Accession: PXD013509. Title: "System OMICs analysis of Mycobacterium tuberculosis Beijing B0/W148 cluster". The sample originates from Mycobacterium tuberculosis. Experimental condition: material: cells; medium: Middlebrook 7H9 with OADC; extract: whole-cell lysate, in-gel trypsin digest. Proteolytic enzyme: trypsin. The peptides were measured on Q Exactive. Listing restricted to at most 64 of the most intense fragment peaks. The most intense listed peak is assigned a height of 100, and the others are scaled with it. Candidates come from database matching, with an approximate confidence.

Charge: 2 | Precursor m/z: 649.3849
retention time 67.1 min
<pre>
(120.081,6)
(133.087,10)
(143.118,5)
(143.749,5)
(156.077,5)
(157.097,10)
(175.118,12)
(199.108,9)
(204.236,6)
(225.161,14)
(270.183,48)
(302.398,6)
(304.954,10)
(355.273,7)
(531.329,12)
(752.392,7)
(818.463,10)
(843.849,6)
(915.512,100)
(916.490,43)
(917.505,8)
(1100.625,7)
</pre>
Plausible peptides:
1. VGLLPTWGLSVR (99%)
Modifications: none; Formula: C61H100N16O15; Intensity explained: 58%; Bond coverage: 6 of 11; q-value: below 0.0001; Source protein: Enoyl-CoA hydratase (echA16, A0A5R1Z6C3); Organism: Mycobacterium tuberculosis; Measured neutral mass: 1296.755 Da; Stretches of unproven order: V1-G2, T6-W7, G8-V11
Peak assignments: 157.097 -> b2, 175.118 -> y1, 199.108 -> internal PT, 270.183 -> b3, 531.329 -> y5, 818.463 -> y7, 915.512 -> y8